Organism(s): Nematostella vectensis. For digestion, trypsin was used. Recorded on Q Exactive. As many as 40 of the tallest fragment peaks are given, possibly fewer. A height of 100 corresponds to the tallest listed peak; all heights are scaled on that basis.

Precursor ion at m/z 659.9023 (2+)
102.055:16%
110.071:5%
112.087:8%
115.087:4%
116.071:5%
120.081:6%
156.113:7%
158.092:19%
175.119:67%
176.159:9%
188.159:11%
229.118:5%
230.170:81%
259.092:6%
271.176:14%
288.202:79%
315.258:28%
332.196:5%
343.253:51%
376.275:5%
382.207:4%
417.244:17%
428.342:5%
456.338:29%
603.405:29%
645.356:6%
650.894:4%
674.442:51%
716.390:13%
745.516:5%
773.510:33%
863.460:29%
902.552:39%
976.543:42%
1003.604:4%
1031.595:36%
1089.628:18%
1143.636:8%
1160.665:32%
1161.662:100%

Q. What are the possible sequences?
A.
  (+229.16)-LLFAVEELR: confident

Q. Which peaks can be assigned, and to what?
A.
y1 +R 175.119
y2 +L 288.202
y3 +E 417.244
y5 +VE 645.356
y6 +A 716.390
y7 +F 863.460
y8 +L 976.543
b1 +(+229.16)-L 343.253
b2 +L 456.338
b3 +F 603.405
b4 +A 674.442
b5 +V 773.510
b6 +E 902.552
b7 +E 1031.595
y1-NH3 158.092
y2-NH3 271.176
a1 315.258
a2 428.342
a5 745.516
a7 1003.604
precursor-H2O²⁺ 650.894
VE internal 229.118
EE internal 259.092
LFA internal 332.196
E immonium 102.055
R-NH3 immonium 112.087
F immonium 120.081
tag ion 230.170